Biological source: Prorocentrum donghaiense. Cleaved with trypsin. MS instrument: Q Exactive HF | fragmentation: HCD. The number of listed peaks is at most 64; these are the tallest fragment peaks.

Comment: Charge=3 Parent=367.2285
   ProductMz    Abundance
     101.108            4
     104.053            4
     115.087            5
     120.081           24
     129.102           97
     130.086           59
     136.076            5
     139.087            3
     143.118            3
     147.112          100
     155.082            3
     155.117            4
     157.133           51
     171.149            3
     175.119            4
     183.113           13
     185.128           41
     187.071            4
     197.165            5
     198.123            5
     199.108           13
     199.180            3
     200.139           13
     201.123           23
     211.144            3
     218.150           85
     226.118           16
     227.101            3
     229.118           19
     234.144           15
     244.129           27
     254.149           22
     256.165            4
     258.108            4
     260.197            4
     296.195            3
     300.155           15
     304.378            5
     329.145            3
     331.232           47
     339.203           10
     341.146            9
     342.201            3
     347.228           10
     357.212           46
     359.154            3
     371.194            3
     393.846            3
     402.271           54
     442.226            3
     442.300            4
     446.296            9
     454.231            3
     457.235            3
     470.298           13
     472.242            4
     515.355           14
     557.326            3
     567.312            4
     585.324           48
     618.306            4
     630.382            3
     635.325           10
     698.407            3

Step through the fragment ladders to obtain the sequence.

The uncharged mass of the precursor at m/z 367.2285 (3+) is 1098.664 Da.

Starting from water plus a proton (19.018), the y series reads from the C-terminus:
y1 147.112: +128.094 = K
y2 218.150: +71.038 = A
y3 331.232: +113.082 = L/I
y4 402.271: +71.039 = A
y5 515.355: +113.084 = L/I
y6 630.382: +115.027 = D
Remainder from the last y ion to MH+: 469.29 = an unresolved gap

b series, read from the N-terminus, starting from a proton (1.007):
b2 244.129: +243.122 = tentatively D + K, or R + S, order unknown
b3 357.212: +113.083 = L/I
b4 470.298: +113.086 = L/I
b5 585.324: +115.026 = D
b6 698.407: +113.083 = L/I

What the steps support is [243.122]LLDLALAK; they leave the rest open. L is written for L/I.

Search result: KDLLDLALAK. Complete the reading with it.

243.122 Da is KD, whose residues add up to 243.122.
The peptide's calculated mass is 1098.665 Da.

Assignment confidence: secure, 99%
Fragment annotation: a(1) = 101.108, y(1)-H2O = 129.102, y(1)-NH3 = 130.086, y(1) = 147.112, internal LA-CO = 157.133, internal LA = 185.128, y(2)-H2O = 200.139, y(2)-NH3 = 201.123, y(2) = 218.150, b(2)-H2O = 226.118, b(2)-NH3 = 227.101, internal DL = 229.118, b(2) = 244.129, internal ALA = 256.165, internal DLA = 300.155, y(3) = 331.232, b(3)-H2O = 339.203, internal DLL = 342.201, b(3) = 357.212, y(4) = 402.271, a(4) = 442.300, b(4) = 470.298, y(5) = 515.355, a(5) = 557.326, b(5)-H2O = 567.312, b(5) = 585.324, y(6) = 630.382, b(6) = 698.407